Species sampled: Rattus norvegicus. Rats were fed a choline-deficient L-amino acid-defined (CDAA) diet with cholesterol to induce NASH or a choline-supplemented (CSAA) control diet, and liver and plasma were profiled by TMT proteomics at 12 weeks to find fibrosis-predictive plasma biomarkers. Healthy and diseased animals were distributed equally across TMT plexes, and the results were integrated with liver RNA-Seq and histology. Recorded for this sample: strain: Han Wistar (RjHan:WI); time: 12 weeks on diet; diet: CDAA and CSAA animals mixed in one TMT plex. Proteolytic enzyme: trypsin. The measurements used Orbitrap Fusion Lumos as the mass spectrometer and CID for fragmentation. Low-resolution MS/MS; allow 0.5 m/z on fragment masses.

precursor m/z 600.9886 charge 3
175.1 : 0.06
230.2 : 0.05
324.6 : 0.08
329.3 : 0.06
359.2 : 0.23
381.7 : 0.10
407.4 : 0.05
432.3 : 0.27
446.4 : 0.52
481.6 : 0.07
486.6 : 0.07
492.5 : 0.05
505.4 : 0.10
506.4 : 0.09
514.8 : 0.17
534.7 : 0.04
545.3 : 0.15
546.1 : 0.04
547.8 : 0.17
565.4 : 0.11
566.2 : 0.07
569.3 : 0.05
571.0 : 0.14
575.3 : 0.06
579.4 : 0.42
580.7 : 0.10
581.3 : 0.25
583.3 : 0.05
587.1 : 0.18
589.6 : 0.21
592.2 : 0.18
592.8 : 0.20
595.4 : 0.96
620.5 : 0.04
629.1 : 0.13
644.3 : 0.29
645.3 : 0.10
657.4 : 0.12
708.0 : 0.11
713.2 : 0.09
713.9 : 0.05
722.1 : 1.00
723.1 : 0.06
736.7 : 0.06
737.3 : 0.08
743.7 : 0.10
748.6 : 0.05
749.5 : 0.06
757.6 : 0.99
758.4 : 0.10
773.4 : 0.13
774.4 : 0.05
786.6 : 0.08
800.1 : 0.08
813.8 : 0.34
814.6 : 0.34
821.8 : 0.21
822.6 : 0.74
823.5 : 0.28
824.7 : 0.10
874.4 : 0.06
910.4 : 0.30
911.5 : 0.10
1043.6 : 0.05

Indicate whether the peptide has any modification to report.
Yes, it carries a TMT 6/10/11-plex tag on the N-terminus.

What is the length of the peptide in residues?
The peptide is 13 residues long.

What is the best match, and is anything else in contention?
(+229.16)-VYRNEHEVGEAIR (99%)

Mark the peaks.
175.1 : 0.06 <y1>
230.2 : 0.05 <?>
324.6 : 0.08 <b3 2+>
329.3 : 0.06 <b1>
359.2 : 0.23 <y3>
381.7 : 0.10 <b4 2+>
407.4 : 0.05 <?>
432.3 : 0.27 <?>
446.4 : 0.52 <b5 2+>
481.6 : 0.07 <?>
486.6 : 0.07 <?>
492.5 : 0.05 <?>
505.4 : 0.10 <?>
506.4 : 0.09 <?>
514.8 : 0.17 <b6 2+>
534.7 : 0.04 <?>
545.3 : 0.15 <y5>
546.1 : 0.04 <?>
547.8 : 0.17 <?>
565.4 : 0.11 <?>
566.2 : 0.07 <?>
569.3 : 0.05 <?>
571.0 : 0.14 <?>
575.3 : 0.06 <?>
579.4 : 0.42 <b7 2+>
580.7 : 0.10 <?>
581.3 : 0.25 <?>
583.3 : 0.05 <?>
587.1 : 0.18 <?>
589.6 : 0.21 <?>
592.2 : 0.18 <?>
592.8 : 0.20 <?>
595.4 : 0.96 <?>
620.5 : 0.04 <?>
629.1 : 0.13 <b8 2+>
644.3 : 0.29 <y6>
645.3 : 0.10 <y6 13C>
657.4 : 0.12 <b9 2+>
708.0 : 0.11 <?>
713.2 : 0.09 <?>
713.9 : 0.05 <?>
722.1 : 1.00 <b10 2+>
723.1 : 0.06 <?>
736.7 : 0.06 <?>
737.3 : 0.08 <y12 2+>
743.7 : 0.10 <?>
748.6 : 0.05 <?>
749.5 : 0.06 <?>
757.6 : 0.99 <b11 2+>
758.4 : 0.10 <?>
773.4 : 0.13 <y7>
774.4 : 0.05 <y7 13C>
786.6 : 0.08 <?>
800.1 : 0.08 <?>
813.8 : 0.34 <b12 2+>
814.6 : 0.34 <?>
821.8 : 0.21 <?>
822.6 : 0.74 <?>
823.5 : 0.28 <?>
824.7 : 0.10 <?>
874.4 : 0.06 <b5-NH3>
910.4 : 0.30 <y8>
911.5 : 0.10 <y8 13C>
1043.6 : 0.05 <?>

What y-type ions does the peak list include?
y1, y3, y5, y6, y7, y8 and y12.

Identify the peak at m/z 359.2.
m/z 359.2: y3, the last 3 residues (AIR), charge 1+.